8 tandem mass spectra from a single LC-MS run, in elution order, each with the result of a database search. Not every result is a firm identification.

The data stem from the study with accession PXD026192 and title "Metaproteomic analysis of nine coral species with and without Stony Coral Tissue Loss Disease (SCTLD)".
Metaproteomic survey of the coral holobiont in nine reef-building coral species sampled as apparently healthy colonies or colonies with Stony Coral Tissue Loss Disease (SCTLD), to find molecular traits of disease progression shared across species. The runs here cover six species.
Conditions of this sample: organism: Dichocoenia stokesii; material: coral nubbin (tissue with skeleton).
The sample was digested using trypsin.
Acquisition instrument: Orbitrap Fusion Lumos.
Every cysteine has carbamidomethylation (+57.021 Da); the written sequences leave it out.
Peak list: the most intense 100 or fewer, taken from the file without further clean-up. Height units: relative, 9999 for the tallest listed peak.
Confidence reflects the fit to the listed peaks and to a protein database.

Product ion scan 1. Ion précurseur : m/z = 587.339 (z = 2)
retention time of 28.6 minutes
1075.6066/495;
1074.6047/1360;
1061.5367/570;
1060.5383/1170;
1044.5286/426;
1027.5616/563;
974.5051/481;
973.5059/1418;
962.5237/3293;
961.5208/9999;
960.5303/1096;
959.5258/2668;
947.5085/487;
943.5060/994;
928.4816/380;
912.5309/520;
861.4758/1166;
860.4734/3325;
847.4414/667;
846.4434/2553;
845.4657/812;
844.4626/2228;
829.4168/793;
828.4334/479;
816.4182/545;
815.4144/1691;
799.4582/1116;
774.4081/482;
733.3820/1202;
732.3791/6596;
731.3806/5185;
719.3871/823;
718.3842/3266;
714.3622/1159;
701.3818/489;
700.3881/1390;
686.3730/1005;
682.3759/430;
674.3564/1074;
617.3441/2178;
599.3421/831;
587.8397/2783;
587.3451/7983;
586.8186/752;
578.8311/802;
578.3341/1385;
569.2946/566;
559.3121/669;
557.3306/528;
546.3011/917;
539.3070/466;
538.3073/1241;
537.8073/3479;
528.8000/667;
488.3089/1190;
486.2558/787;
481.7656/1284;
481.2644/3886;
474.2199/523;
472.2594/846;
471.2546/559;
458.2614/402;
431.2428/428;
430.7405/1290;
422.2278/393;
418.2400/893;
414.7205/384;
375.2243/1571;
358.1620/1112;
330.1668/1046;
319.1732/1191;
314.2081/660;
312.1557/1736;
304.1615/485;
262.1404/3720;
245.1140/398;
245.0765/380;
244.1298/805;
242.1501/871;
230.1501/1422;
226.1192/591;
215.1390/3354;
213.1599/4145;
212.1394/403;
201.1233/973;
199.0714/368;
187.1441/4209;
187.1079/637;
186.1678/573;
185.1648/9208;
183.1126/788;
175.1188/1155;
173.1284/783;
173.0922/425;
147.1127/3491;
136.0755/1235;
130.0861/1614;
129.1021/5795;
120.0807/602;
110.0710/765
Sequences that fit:
  LVTDKELIDK (tentative)
  LVTKDELIDK (speculative)
  VLTDKELIDK (speculative)
The peaks leave doubt about the order of one residue pair.
Marked peaks for the leading candidate: 129.1021 y1-H2O; 130.0861 y1-NH3; 147.1127 y1; 173.1284 internal-VT-CO; 183.1126 internal-VT-H2O; 185.1648 a2; 186.1678 a2 iso1; 201.1233 internal-VT; 213.1599 b2; 244.1298 y2-H2O; 245.1140 y2-NH3; 262.1404 y2; 314.2081 b3; 375.2243 y3; 422.2278 y7-NH3^2+; 430.7405 y7^2+; 431.2428 y7^2+ iso1; 472.2594 y8-H2O^2+; 474.2199 internal-TDKE; 481.2644 y8^2+; 481.7656 y8^2+ iso1; 486.2558 internal-DKEL; 488.3089 y4; 557.3306 b5; 578.3341 prec-H2O^2+; 578.8311 prec-H2O^2+ iso1; 587.3451 prec^2+; 599.3421 y5-H2O; 686.3730 b6; 799.4582 b7; 860.4734 y7; 861.4758 y7 iso1; 943.5060 y8-H2O; 961.5208 y8; 962.5237 y8 iso1; 1027.5616 b9

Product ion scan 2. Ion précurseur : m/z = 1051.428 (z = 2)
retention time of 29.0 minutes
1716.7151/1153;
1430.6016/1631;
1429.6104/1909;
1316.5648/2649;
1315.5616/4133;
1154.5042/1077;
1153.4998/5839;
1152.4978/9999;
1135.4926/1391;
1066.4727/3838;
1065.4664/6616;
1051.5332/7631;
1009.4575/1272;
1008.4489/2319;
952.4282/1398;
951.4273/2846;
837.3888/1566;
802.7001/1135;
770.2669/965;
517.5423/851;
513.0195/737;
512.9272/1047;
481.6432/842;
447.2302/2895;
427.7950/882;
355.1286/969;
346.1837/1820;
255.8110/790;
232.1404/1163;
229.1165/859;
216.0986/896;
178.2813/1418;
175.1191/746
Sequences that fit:
  GAEEGDNNYSGGGGGGFETNGR (firm)
Molecular formula: C83H120N28O37
Monoisotopic mass: 2100.8369 Da
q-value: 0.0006
Marked peaks: 175.1191 y1; 216.0986 internal-TN; 232.1404 y2; 346.1837 y3; 447.2302 y4; 837.3888 y8; 951.4273 y10; 952.4282 y10 iso1; 1008.4489 y11; 1009.4575 y11 iso1; 1065.4664 y12; 1066.4727 y12 iso1; 1152.4978 y13; 1153.4998 y13 iso1; 1154.5042 y13 iso2; 1315.5616 y14; 1316.5648 y14 iso1; 1429.6104 y15; 1430.6016 y15 iso1

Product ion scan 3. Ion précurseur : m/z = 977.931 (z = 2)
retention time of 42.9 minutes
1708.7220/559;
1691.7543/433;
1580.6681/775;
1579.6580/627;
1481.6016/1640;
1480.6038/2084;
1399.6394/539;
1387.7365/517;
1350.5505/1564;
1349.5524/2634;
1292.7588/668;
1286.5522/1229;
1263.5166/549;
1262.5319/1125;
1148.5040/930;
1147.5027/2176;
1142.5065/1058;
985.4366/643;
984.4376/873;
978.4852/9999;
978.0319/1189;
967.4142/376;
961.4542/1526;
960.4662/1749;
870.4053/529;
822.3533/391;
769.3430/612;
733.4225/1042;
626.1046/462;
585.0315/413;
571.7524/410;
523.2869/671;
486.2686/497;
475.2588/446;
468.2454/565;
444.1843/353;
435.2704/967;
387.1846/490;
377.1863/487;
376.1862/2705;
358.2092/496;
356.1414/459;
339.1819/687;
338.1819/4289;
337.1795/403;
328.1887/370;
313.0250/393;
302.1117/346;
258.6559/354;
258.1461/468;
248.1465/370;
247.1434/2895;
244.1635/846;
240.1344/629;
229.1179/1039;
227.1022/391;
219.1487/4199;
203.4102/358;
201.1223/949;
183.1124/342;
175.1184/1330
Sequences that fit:
  FVEVMSDYNTTQSDYR (firm)
Molecular formula: C84H123N21O31S
Monoisotopic mass: 1953.8415 Da
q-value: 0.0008
Marked peaks: 175.1184 y1; 201.1223 internal-VE-CO; 219.1487 a2; 229.1179 internal-VE; 247.1434 b2; 248.1465 b2 iso1; 328.1887 internal-VEV; 338.1819 y2; 339.1819 y2 iso1; 376.1862 b3; 377.1863 b3 iso1; 475.2588 b4; 769.3430 y6; 870.4053 y7; 967.4142 y8-NH3; 984.4376 y8; 985.4366 y8 iso1; 1147.5027 y9; 1148.5040 y9 iso1; 1262.5319 y10; 1349.5524 y11; 1350.5505 y11 iso1; 1480.6038 y12; 1481.6016 y12 iso1; 1579.6580 y13; 1580.6681 y13 iso1; 1708.7220 y14

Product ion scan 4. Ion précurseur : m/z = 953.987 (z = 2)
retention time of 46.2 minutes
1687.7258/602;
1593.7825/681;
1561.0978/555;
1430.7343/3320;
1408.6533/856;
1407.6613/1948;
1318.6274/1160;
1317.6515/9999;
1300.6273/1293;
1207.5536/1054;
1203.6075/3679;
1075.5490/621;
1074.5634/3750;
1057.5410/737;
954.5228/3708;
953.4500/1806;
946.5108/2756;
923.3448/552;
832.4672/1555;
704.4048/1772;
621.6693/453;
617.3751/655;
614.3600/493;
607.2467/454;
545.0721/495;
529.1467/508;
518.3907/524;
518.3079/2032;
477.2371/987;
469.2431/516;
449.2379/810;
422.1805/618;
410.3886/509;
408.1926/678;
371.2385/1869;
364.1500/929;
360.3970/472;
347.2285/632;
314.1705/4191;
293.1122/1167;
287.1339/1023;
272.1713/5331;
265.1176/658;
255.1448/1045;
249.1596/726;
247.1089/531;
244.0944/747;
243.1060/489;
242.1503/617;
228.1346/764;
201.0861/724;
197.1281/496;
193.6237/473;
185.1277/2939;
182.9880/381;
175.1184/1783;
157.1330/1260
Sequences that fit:
  LAEYINEQNQSVFVPR (firm)
Molecular formula: C85H131N23O27
Monoisotopic mass: 1905.9585 Da
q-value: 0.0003
Marked peaks: 157.1330 a2; 175.1184 y1; 185.1277 b2; 197.1281 internal-VP; 201.0861 internal-AE; 228.1346 internal-IN; 243.1060 internal-QN; 244.0944 internal-NE; 255.1448 y2-NH3; 265.1176 internal-EY-CO; 272.1713 y2; 293.1122 internal-EY; 314.1705 b3; 364.1500 internal-AEY; 371.2385 y3; 449.2379 a4; 477.2371 b4; 518.3079 y4; 617.3751 y5; 704.4048 y6; 832.4672 y7; 946.5108 y8; 1057.5410 y9-NH3; 1074.5634 y9; 1203.6075 y10; 1300.6273 y11-NH3; 1317.6515 y11; 1430.7343 y12; 1593.7825 y13

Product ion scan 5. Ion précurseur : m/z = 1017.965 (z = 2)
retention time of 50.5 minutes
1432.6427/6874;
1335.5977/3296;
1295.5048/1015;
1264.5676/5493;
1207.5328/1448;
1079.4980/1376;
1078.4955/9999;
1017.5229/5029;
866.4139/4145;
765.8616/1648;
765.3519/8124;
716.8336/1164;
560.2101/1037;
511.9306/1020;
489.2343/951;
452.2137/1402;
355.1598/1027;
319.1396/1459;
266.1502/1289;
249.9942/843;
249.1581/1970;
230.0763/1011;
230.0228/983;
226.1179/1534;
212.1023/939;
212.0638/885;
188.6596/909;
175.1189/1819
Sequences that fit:
  YIDGGPPAGEPDMSSSIWR (good)
Molecular formula: C89H131N23O30S
Monoisotopic mass: 2033.9153 Da
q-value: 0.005
Marked peaks: 175.1189 y1; 212.1023 internal-GGP; 226.1179 internal-PAG; 230.0763 internal-DGG; 249.1581 a2; 266.1502 internal-PPA; 355.1598 internal-PAGE; 452.2137 internal-PPAGE; 716.8336 y13^2+; 765.3519 y14^2+; 866.4139 y7; 1078.4955 y9; 1079.4980 y9 iso1; 1207.5328 y10; 1264.5676 y11; 1335.5977 y12; 1432.6427 y13

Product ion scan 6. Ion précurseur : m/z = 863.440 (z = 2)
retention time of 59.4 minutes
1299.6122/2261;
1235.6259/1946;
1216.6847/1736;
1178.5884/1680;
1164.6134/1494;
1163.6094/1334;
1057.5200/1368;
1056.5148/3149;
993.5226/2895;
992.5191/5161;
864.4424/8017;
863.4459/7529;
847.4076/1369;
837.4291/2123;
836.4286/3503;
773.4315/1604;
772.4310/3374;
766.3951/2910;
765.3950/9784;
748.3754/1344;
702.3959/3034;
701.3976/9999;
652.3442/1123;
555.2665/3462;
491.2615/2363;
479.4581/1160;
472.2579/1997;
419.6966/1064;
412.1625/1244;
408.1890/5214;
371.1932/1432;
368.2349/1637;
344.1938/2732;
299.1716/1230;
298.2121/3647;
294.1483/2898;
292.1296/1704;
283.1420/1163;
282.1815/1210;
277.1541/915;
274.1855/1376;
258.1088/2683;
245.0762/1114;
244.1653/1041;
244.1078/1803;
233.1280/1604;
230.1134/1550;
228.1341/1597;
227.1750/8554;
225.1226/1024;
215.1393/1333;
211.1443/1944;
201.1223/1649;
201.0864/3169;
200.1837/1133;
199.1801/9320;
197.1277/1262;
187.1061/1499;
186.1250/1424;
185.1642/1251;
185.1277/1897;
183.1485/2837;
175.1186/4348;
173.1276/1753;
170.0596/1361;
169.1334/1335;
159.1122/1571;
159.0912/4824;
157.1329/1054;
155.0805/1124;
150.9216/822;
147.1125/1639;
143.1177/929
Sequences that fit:
  LLAEGWGYAPLFNM[Oxidation]K (firm)
Molecular formula: C82H120N18O21S
Monoisotopic mass: 1724.8596 Da
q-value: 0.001
Marked peaks: 147.1125 y1; 159.0912 immonium W; 199.1801 a2; 200.1837 a2 iso1; 227.1750 b2; 258.1088 internal-AEG; 282.1815 internal-APL; 292.1296 internal-GYA; 294.1483 y2; 298.2121 b3; 344.1938 y3-CH4SO; 371.1932 internal-LAEG; 408.1890 y3; 472.2579 internal-PLFN; 491.2615 y4-CH4SO; 652.3442 b6-H2O; 701.3976 y6-CH4SO; 702.3959 y6-CH4SO iso1; 748.3754 y6-NH3; 765.3950 y6; 766.3951 y6 iso1; 772.4310 y7-CH4SO; 773.4315 y7-CH4SO iso1; 836.4286 y7; 837.4291 y7 iso1; 992.5191 y9-CH4SO; 993.5226 y9-CH4SO iso1; 1056.5148 y9; 1057.5200 y9 iso1; 1235.6259 y11-CH4SO; 1299.6122 y11

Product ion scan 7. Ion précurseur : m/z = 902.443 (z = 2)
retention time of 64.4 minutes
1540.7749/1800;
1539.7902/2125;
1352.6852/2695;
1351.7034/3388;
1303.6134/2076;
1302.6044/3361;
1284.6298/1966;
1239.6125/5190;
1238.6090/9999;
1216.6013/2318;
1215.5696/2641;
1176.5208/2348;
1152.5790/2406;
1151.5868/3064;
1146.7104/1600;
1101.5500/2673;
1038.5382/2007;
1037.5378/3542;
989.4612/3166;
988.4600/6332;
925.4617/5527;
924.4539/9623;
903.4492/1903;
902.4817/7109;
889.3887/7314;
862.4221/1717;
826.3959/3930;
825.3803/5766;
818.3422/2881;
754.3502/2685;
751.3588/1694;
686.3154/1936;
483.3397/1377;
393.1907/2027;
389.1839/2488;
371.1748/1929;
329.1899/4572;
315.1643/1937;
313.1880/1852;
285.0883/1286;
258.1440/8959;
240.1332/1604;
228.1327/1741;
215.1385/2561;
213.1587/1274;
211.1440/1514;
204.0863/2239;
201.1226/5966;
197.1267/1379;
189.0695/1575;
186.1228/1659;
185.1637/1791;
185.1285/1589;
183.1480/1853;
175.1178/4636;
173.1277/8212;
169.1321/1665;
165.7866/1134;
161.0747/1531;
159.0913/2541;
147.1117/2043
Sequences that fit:
  TVGM[Oxidation]LANIVAFYDM[Oxidation]AR (firm)
Molecular formula: C79H126N20O24S2
Monoisotopic mass: 1802.8695 Da
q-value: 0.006
Marked peaks: 173.1277 a2; 175.1178 y1; 201.1226 b2; 240.1332 b3-H2O; 258.1440 b3; 329.1899 y3-CH4SO; 389.1839 internal-GM[Oxidation]LA; 393.1907 y3; 686.3154 b7-NH3; 754.3502 y6-CH4SO; 818.3422 y6; 825.3803 y7-CH4SO; 889.3887 y7; 924.4539 y8-CH4SO; 925.4617 y8-CH4SO iso1; 988.4600 y8; 989.4612 y8 iso1; 1037.5378 y9-CH4SO; 1038.5382 y9-CH4SO iso1; 1101.5500 y9; 1151.5868 y10-CH4SO; 1215.5696 y10

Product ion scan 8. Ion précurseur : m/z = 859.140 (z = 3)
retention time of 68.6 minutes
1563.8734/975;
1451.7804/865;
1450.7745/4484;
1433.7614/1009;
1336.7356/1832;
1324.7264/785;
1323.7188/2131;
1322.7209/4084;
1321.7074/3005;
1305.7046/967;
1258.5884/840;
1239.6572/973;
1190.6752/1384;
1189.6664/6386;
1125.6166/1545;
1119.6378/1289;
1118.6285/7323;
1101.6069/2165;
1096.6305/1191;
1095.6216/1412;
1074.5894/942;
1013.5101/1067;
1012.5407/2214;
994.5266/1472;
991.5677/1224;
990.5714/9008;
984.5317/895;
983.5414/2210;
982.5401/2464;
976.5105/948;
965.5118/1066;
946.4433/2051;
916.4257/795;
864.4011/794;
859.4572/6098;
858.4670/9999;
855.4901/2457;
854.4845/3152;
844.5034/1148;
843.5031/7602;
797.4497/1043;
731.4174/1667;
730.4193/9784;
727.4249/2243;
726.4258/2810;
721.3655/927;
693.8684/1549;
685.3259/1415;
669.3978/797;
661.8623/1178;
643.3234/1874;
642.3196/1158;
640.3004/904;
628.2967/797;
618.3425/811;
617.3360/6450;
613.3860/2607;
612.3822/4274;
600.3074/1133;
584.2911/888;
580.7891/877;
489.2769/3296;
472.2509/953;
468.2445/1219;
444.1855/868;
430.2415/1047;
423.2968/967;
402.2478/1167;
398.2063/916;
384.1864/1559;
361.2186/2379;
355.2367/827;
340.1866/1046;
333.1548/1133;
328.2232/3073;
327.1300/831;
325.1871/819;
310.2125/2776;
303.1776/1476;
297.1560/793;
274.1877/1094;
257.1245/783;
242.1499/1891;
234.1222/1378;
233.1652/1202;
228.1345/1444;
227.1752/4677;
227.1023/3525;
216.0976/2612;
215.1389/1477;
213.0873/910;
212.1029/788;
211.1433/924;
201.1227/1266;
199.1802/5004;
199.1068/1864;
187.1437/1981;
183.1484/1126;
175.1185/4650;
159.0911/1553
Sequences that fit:
  IITIGGNQSQINFAQFLLQQSVR (firm)
Molecular formula: C115H187N33O34
Monoisotopic mass: 2574.3918 Da
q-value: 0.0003
Marked peaks: 175.1185 y1; 187.1437 internal-IT-CO; 199.1802 a2; 215.1389 internal-IT; 227.1752 b2; 228.1345 internal-IN; 242.1499 internal-QI; 257.1245 internal-QQ; 274.1877 y2; 310.2125 b3-H2O; 328.2232 b3; 333.1548 internal-NFA; 361.2186 y3; 423.2968 b4-H2O; 472.2509 y4-NH3; 489.2769 y4; 600.3074 y5-NH3; 617.3360 y5; 618.3425 y5 iso1; 669.3978 b7; 730.4193 y6; 731.4174 y6 iso1; 797.4497 b8; 843.5031 y7; 844.5034 y7 iso1; 990.5714 y8; 991.5677 y8 iso1; 994.5266 b10-H2O; 1012.5407 b10; 1101.6069 y9-NH3; 1118.6285 y9; 1119.6378 y9 iso1; 1125.6166 b11; 1189.6664 y10; 1190.6752 y10 iso1; 1239.6572 b12; 1336.7356 y11; 1433.7614 y12-NH3; 1450.7745 y12; 1451.7804 y12 iso1; 1563.8734 y13
Further peaks fit a co-eluting peptide: SGALSVEEFMSLPELQQNPLVQR/3 at m/z 858.11, with 216.0976 b3; 303.1776 y2; 402.2478 y3; 612.3822 y5; 726.4258 y6; 854.4845 y7; 982.5401 y8; 1095.6216 y9